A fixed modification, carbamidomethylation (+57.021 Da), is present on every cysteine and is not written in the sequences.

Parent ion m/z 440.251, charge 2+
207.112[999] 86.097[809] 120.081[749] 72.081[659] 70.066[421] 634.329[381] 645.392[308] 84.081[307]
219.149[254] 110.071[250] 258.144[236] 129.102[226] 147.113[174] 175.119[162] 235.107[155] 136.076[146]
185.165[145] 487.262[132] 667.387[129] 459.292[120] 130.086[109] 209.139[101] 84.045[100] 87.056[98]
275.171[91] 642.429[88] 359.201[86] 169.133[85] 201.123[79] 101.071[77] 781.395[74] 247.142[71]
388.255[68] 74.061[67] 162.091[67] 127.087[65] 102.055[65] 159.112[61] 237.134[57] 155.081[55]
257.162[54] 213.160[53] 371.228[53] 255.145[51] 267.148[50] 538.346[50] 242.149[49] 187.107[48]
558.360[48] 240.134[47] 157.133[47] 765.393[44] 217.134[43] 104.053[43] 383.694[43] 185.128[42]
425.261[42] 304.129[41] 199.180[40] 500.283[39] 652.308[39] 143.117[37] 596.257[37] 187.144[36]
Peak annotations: 72.081 (immonium V) | 84.045 (immonium Q-NH3) | 84.081 (immonium K-NH3) | 86.097 (immonium L/I) | 101.071 (immonium Q) | 120.081 (immonium F) | 129.102 (y1-H2O) | 130.086 (y1-NH3) | 147.113 (y1) | 157.133 (internal AL-CO) | 159.112 (internal SV-CO) | 185.128 (internal AL) | 187.107 (internal SV) | 207.112 (a2) | 235.107 (b2) | 242.149 (internal LQ) | 257.162 (y2-H2O) | 258.144 (y2-NH3) | 275.171 (y2) | 304.129 (b3-H2O) | 371.228 (y3-NH3) | 388.255 (y3) | 459.292 (y4) | 558.360 (y5) | 645.392 (y6)
Potential peptides: {"SFSVALQK": "99%"}
Modified residues: none | Formula: C40H66N10O12 | Calculated mass: 878.4862 Da | Intensity explained: 60% | Bonds covered: 6 of 7 | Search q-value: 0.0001 | Observed mass: 878.487 Da | Order not fixed by the main ion series: S1-F2
Probably mixed in: VFFQSPR/2 at m/z 440.74, with 175.119 (y1) | 247.142 (b2) | 359.201 (y3) | 487.262 (y4) | 634.329 (y5) | 781.395 (y6)

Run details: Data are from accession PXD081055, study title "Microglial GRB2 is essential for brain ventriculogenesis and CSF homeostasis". Sample: Mus musculus. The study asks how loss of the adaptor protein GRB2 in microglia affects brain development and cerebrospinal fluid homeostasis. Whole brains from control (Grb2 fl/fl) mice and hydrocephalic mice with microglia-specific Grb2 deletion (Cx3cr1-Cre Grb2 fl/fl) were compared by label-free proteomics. Conditions of this sample: material: whole brain; genotype: microglia-specific Grb2 knockout (Cx3cr1-Cre Grb2 fl/fl); health: hydrocephalus. The peptides result from digestion with trypsin. MS/MS on Q Exactive Plus, fragmentation by HCD.